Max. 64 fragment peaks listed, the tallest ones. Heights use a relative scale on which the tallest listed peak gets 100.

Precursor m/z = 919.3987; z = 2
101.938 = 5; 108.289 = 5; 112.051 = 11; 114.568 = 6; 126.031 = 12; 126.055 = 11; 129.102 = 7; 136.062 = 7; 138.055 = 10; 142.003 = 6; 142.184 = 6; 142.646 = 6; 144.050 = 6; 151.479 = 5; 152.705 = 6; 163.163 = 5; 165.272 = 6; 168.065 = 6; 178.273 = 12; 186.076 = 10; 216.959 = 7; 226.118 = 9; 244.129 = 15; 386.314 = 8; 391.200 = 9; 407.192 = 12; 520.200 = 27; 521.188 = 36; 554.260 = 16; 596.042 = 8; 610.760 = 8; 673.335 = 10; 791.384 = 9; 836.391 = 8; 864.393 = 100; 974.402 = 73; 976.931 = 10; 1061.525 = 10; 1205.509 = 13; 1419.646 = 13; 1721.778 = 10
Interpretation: KDFYFYPEN(+0.98)ITN(+0.98)GNN, tentative / KDFYFYPEN(+0.98)ITNGNN(+0.98), speculative / KDFYFYPEN(+0.98)ITNGN(+0.98)N, speculative
Localization is not certain.
Measured neutral mass: 1836.783 Da
Fragment annotation, taking the likeliest candidate: 226.12 b2-H2O+, 244.13 b2+, 391.20 b3+, 520.20 y5+, 554.26 b4+, 836.39 a6+, 864.39 b6+, 974.40 y9+, 1205.51 b9+, 1419.65 b11+

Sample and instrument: The sample was obtained from Exaiptasia diaphana. Conditions of this sample: material: whole anemones; extract: TiO2 phosphopeptide enrichment after high pH fractionation. Proteins were subjected to digestion with trypsin. Charge deconvolution was applied to those fragments whose charge was readable.